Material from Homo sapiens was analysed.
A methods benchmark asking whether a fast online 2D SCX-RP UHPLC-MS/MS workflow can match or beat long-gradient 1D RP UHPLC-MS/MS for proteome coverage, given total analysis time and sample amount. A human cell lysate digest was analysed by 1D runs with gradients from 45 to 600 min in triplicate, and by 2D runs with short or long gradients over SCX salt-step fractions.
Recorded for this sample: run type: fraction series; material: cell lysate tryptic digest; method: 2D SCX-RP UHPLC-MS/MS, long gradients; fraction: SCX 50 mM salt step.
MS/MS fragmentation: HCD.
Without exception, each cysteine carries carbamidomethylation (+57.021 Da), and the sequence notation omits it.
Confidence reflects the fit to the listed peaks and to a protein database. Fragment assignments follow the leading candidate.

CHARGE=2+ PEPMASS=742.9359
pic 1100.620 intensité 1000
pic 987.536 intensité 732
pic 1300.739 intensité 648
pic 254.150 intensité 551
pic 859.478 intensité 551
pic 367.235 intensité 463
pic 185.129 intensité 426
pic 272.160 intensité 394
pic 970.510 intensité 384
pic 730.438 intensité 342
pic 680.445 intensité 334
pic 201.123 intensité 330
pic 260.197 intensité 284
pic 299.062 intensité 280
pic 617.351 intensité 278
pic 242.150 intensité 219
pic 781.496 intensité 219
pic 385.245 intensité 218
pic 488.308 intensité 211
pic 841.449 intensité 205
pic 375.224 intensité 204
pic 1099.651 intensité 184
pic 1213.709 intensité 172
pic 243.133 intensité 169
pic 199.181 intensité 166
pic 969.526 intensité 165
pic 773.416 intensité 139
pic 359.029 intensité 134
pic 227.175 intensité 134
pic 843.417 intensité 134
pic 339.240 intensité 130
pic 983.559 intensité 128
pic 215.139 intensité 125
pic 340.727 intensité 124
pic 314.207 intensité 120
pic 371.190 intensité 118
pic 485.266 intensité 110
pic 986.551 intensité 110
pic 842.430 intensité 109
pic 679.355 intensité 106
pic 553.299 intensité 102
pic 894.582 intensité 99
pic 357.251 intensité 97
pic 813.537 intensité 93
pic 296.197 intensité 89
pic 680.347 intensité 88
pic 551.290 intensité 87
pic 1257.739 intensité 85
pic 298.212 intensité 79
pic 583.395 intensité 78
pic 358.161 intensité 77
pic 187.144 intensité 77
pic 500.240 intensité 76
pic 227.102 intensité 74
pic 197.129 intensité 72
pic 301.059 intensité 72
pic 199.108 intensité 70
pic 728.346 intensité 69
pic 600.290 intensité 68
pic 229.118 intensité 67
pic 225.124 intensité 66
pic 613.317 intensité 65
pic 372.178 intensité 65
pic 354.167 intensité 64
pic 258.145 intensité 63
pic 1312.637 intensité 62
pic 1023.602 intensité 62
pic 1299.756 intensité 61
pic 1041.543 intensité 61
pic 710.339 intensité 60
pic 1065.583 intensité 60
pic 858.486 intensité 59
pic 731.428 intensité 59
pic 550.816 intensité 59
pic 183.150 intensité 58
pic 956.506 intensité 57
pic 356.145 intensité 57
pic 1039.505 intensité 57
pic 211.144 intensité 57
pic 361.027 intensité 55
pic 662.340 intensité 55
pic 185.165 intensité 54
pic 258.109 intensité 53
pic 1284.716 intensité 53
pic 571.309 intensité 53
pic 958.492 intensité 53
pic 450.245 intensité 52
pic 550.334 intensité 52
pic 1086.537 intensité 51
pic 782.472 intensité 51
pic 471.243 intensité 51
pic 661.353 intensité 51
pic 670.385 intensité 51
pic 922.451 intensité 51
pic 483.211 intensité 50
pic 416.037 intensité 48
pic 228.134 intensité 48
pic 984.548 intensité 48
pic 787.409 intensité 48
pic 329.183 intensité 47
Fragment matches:
- y2 +LK, 260.197
- y3 +D, 375.224
- y4 +L, 488.308
- y5 +E, 617.351
- y6 +I, 730.438
- y7 +Q[Deamidated], 859.478
- y8 +Q, 987.536
- y9 +L, 1100.620
- y9²⁺, 550.816
- y10 +I, 1213.709
- y11 +S, 1300.739
- b2 +AI, 185.129
- b3 +S, 272.160
- b4 +I, 385.245
- y8-H2O, 969.526
- y8-NH3, 970.510
- y8-H2O²⁺, 485.266
- b3-H2O, 254.150
- b4-H2O, 367.235
- a4, 357.251
- int IL-CO, 199.181
- int IS, 201.123
- int Q[Deamidated]I-CO, 215.139
- int IL, 227.175
- int LD, 229.118
- int LQ, 242.150
- int Q[Deamidated]I, 243.133
- int QQ[Deamidated], 258.109
- int ISI-H2O, 296.197
- int ISI, 314.207
- int Q[Deamidated]IE-H2O, 354.167
- int ELD, 358.161
- int LQQ[Deamidated], 371.190
- int Q[Deamidated]IE, 372.178
- int IELD, 471.243
Candidate sequences:
  AISILQQ[Deamidated]IELDLK (very strong, 98%)
Mods: deamidation on Q7
Monoisotopic mass: 1483.8498 Da
Error: +5.0 ppm
Matched intensity: 62%
Backbone bonds with an ion: 10 of 12
Protein match: Eukaryotic initiation factor 4A-I (EIF4A1, P60842)
Organism: Homo sapiens